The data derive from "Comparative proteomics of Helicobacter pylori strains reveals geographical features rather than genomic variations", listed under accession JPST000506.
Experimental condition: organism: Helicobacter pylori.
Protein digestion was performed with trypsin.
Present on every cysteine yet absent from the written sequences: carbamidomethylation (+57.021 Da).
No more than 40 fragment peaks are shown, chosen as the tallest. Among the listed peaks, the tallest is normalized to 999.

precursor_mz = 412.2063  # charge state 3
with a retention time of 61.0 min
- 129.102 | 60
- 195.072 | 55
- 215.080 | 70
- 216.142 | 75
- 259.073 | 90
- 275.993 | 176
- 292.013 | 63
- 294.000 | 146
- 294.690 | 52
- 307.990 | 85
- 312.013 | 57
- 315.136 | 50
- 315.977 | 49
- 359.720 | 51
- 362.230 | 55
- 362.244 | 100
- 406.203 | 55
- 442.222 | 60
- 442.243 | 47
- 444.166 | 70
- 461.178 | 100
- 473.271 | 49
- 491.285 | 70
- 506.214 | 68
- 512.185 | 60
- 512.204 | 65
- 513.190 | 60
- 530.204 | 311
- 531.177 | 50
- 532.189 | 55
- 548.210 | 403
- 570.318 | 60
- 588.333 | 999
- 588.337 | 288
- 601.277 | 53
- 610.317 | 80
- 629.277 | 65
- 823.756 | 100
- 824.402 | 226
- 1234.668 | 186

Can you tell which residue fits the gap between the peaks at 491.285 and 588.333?
Observed 97.048, residue mass 97.053, matched to proline (P).

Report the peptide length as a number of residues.
11 residues long.

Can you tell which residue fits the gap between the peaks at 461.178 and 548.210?
The spacing comes out at 87.032. That corresponds to serine (S), residue mass 87.032.

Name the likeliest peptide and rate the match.
QM(ox)GQSVPESKK 99%

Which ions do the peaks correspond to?
362.24,y3
491.29,y4
588.33,y5
461.18,b4
548.21,b5
129.10,y1-H2O
473.27,y4-H2O
570.32,y5-H2O
259.07,b2-NH3
530.20,b5-H2O
531.18,b5-NH3
629.28,b6-H2O
406.20,p-H2O^3+

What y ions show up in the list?
y3, y4 and y5.